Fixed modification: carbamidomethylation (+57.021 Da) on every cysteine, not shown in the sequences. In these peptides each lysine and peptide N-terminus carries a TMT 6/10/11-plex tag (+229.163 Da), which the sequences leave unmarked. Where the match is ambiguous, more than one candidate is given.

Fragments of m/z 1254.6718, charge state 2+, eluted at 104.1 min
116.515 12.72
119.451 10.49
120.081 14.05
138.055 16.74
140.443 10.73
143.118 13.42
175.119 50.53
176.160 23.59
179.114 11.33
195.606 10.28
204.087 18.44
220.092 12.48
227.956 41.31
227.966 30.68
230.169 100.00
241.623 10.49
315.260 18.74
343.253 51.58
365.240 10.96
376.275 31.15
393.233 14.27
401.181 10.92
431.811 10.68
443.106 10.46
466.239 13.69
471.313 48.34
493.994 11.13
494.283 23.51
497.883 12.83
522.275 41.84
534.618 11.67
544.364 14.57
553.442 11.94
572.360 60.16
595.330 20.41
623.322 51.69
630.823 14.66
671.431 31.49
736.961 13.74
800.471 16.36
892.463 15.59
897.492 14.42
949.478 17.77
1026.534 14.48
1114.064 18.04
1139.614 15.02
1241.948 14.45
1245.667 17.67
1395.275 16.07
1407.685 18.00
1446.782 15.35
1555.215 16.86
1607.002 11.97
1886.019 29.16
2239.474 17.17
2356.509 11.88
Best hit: YETPTQLSEELITLSGLAASR (fairly high, 90%)
Modified residues: only the fixed ones | Elemental formula: C107[13C]4H183N26[15N]O38 | Mass error: -1.3 ppm | Intensity explained: 34% | Backbone bonds with an ion: 7 of 20 | Order not shown by the fragments: P4-Q6, S8-E10, L11-S20
Fragment assignments: y1 (175.119), y14 (1446.782), y18 (1886.019), b1 (393.233), b2 (522.275), b3 (623.322), b6 (949.478), b10 (1407.685), a1 (365.240), a2 (494.283), a3 (595.330), parent-H2O^2 (1245.667), intact tag (230.169)

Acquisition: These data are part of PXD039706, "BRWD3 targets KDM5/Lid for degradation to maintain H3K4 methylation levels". Material from Drosophila melanogaster was analysed. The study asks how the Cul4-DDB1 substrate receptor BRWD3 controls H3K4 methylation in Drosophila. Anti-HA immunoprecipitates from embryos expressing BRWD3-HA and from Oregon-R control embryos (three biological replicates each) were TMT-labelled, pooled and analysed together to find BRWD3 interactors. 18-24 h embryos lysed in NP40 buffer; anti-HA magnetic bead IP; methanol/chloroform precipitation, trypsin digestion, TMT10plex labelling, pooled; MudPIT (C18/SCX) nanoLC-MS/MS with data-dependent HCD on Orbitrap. Conditions of this sample: material: embryos; time: 18-24 h after egg laying; extract: anti-HA immunoprecipitation; mixed conditions: BRWD3-HA IP and Oregon-R control IP, 3 replicates each. The proteins underwent trypsin digestion. Mass spectrometer Orbitrap Fusion, fragmentation HCD.